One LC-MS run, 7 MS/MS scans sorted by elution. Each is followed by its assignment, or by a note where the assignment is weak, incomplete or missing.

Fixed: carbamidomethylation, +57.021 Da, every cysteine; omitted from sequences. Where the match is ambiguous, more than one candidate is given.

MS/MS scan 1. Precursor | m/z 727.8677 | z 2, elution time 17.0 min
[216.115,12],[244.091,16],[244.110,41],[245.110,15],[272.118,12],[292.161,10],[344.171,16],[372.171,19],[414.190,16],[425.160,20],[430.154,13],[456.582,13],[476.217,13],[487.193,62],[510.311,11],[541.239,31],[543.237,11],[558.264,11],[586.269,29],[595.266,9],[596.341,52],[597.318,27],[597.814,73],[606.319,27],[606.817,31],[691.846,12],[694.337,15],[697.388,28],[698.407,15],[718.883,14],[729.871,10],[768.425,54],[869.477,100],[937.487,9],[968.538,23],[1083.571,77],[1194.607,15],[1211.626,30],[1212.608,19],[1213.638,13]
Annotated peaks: 216.115 = a2; 244.091 = internal-QD; 244.110 = b2; 344.171 = a3; 372.171 = b3; 487.193 = b4; 586.269 = b5; 596.341 = y5; 597.318 = y11-H2O²⁺; 597.814 = y11-NH3²⁺; 606.319 = y11²⁺; 606.817 = y11²⁺ 13C; 697.388 = y6; 768.425 = y7; 869.477 = y8; 968.538 = y9; 1083.571 = y10; 1194.607 = y11-NH3; 1211.626 = y11
Sequence: GWQDVTATSAYKK (confidence 99%)
Molecular formula: C65H99N17O21
Monoisotopic mass: 1453.7201 Da
Cleavages seen: 7 of 12
Order not shown by the fragments: G1-W2, S9-K13

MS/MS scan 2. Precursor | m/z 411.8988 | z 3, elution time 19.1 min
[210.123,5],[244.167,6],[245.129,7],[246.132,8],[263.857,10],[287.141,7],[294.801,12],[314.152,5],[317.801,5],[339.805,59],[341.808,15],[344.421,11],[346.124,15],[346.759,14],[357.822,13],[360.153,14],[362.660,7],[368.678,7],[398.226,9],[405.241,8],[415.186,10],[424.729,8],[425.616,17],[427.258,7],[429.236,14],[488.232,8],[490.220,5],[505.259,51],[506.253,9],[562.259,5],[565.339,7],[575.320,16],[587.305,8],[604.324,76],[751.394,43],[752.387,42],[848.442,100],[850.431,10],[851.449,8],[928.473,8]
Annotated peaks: 245.129 = internal-PF; 424.729 = y7²⁺; 488.232 = y4-NH3; 505.259 = y4; 587.305 = y5-NH3; 604.324 = y5; 751.394 = y6; 848.442 = y7; 928.473 = b9-H2O
Sequence: LSGKPFVGCLR (confidence 90%)
Molecular formula: C55H92N16O14S
Monoisotopic mass: 1232.6700 Da
Cleavages seen: 4 of 10
Order not shown by the fragments: L1-K4, G8-R11

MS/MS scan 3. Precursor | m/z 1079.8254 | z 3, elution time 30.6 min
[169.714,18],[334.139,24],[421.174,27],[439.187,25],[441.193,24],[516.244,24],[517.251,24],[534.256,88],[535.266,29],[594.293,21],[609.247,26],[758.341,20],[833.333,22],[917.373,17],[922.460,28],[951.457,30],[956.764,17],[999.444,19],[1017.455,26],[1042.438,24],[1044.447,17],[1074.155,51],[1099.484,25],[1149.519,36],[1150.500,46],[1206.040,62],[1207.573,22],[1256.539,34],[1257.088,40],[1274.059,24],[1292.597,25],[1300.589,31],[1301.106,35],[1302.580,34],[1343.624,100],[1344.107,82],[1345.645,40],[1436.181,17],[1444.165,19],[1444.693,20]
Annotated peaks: 334.139 = b3-H2O; 421.174 = b4-H2O; 439.187 = b4; 534.256 = b5-H2O; 922.460 = b9-H2O; 1042.438 = y18²⁺; 1074.155 = p-NH3³⁺; 1149.519 = y20²⁺; 1206.040 = y21²⁺; 1343.624 = y24²⁺
Sequence: STYSLSSTLTLSSSEYQSHNAYACEVSHK (confidence 60%)

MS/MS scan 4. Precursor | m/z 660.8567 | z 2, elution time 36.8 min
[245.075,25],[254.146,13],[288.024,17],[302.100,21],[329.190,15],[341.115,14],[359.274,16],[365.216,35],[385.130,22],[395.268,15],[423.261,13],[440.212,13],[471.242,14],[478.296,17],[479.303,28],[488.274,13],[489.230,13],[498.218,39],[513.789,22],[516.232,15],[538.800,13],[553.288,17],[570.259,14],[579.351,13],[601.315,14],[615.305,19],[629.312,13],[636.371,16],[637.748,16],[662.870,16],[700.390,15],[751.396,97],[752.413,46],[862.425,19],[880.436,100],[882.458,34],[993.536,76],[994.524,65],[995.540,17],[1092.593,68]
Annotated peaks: 245.075 = internal-ED; 302.100 = internal-EDG; 365.216 = y3; 423.261 = b4-H2O; 478.296 = y4; 579.351 = y5; 636.371 = y6; 751.396 = y7; 862.425 = y8-H2O; 880.436 = y8; 993.536 = y9; 1092.593 = y10
Sequence: EVVLEDGTIAFK (confidence 99%)
Molecular formula: C60H97N13O20
Monoisotopic mass: 1319.6973 Da
Cleavages seen: 8 of 11
Order not shown by the fragments: E1-V2, A10-K12

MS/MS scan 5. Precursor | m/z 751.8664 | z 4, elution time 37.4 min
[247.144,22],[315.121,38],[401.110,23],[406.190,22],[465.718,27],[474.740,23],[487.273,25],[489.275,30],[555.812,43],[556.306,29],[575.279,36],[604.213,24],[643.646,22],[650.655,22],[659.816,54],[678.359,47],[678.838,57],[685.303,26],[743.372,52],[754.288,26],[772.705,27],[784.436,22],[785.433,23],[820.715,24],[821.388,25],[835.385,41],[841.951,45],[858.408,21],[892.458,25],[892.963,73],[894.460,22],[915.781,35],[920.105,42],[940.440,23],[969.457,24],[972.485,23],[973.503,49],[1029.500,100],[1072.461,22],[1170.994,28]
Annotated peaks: 247.144 = b2; 487.273 = y8²⁺; 555.812 = y9²⁺; 678.359 = y11²⁺; 784.436 = y13²⁺; 820.715 = y21³⁺; 841.951 = y14²⁺; 892.458 = y15²⁺; 920.105 = y24³⁺; 972.485 = y16²⁺; 1029.500 = y18²⁺; 1072.461 = b19-NH3²⁺
Sequence: VFIGQECIGGCTDLVNMHERGELLTR (confidence 90%)
Molecular formula: C126H206N38O41S3
Monoisotopic mass: 3003.4365 Da
Cleavages seen: 10 of 25
Order not shown by the fragments: V1-F2, I3-Q5, E6-I8, L14-V15, N16-M17, E19-R26

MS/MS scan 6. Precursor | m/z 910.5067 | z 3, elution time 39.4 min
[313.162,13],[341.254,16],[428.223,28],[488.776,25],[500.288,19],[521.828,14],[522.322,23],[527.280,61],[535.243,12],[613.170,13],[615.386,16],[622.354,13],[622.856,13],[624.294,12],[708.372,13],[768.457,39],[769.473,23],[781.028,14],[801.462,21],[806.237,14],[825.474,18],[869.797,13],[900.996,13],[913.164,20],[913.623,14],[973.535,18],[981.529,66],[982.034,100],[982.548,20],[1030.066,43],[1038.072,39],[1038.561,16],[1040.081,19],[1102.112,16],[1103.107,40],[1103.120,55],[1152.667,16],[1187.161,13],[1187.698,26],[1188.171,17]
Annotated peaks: 341.254 = internal-VKL; 488.776 = b10-H2O²⁺; 527.280 = b6; 615.386 = y7; 622.354 = b13-H2O²⁺; 622.856 = b13-NH3²⁺; 768.457 = b8; 801.462 = y9; 900.996 = b18²⁺; 981.529 = y20²⁺; 982.034 = y20²⁺ 13C; 1038.072 = y21²⁺; 1102.112 = y22²⁺; 1187.161 = y24²⁺
Sequence: GAEVAVKLPEGPLPEAELKEGAAGVGIK (confidence 90%)
Molecular formula: C122H205N31O39
Monoisotopic mass: 2728.5011 Da
Cleavages seen: 7 of 27
Protein: PDZ domain-containing protein (JEQ12_008109, A0A835ZS56)
Order not shown by the fragments: G1-V4, A5-V6, P9-L18, E20-G21, A22-K28

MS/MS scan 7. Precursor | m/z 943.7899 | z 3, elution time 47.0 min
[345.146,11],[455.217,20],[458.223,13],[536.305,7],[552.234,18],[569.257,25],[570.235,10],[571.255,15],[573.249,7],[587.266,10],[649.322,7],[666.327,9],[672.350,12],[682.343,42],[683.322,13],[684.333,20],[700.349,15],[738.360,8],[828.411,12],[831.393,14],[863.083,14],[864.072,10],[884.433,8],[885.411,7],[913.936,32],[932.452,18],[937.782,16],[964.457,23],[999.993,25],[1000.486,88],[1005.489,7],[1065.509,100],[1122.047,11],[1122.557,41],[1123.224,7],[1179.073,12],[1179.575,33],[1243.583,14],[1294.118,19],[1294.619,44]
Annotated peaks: 455.217 = b4-H2O; 458.223 = internal-ITEN; 536.305 = y4; 569.257 = b5-H2O; 570.235 = b5-NH3; 587.266 = b5; 672.350 = a6; 682.343 = b6-H2O; 683.322 = b6-NH3; 700.349 = b6; 831.393 = b7; 863.083 = y23³⁺; 884.433 = b8-H2O; 885.411 = b8-NH3; 913.936 = y16²⁺; 937.782 = p-H2O³⁺; 964.457 = y17²⁺; 999.993 = y18²⁺; 1065.509 = y19²⁺; 1122.047 = y20²⁺; 1179.073 = y21²⁺; 1243.583 = y22²⁺; 1294.118 = y23²⁺; 1294.619 = y23²⁺ 13C
Sequence: EITENLMATGDLDQDGKISFDEFIK (confidence 90%)
Molecular formula: C123H193N29O45S
Monoisotopic mass: 2828.3426 Da
Cleavages seen: 9 of 24
Order not shown by the fragments: E1-I2, G10-D21, E22-K25

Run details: Sample species: Ovis aries. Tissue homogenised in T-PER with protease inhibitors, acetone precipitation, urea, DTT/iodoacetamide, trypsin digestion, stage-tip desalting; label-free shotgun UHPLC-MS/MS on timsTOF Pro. Digestion enzyme: trypsin. Spectrometer: timsTOF Pro.